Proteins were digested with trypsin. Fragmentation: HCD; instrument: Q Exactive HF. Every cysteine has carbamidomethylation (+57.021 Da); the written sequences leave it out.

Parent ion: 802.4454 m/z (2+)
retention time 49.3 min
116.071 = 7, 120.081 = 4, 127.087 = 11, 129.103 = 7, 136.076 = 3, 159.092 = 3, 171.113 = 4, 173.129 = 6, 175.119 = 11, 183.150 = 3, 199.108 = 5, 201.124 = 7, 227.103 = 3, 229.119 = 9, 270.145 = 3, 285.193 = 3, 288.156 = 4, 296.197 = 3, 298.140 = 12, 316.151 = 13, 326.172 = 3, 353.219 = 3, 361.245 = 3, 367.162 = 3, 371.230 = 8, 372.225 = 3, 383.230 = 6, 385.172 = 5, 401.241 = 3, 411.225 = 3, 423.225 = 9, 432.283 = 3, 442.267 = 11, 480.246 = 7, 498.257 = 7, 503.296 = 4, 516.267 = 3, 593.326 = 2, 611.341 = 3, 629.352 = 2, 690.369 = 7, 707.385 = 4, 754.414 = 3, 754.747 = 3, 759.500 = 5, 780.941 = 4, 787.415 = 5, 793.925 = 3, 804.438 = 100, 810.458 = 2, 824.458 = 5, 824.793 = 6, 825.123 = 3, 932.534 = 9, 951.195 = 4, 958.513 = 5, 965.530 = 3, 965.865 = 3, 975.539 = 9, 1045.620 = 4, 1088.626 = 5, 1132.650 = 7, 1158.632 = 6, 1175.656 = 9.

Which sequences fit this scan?
LDSLSLK[Carbamyl]PGFSLQR - 0.90

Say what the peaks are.
y7 (804.438), b3 (316.151), b3-H2O (298.140), y1 (175.119), y8 (975.539), b2 (229.119), y10 (1175.656), a2 (201.124), b5-H2O (498.257), y10-NH3 (1158.632), y9 (1088.626), y7-NH3 (787.415), y8-NH3 (958.513), F immonium (120.081), y4 (503.296), y6 (707.385), a3 (288.156), b4-H2O (411.225), b5 (516.267), prec-NH3++ (793.925), LK[Carbamyl] internal (285.193), SLK[Carbamyl] internal (372.225), SLSL internal (401.241), b6-H2O (611.341), b6 (629.352)

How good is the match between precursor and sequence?
With a calculated m/z of 802.4438, the error comes to +2.1 ppm.

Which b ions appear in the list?
b2, b3, b5 and b6.

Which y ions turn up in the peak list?
y1, y4, y6, y7, y8, y9 and y10.

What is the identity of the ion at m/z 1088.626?
m/z 1088.626 is labelled y9, which refers to the last 9 residues (LKPGFSLQR), charge 1+.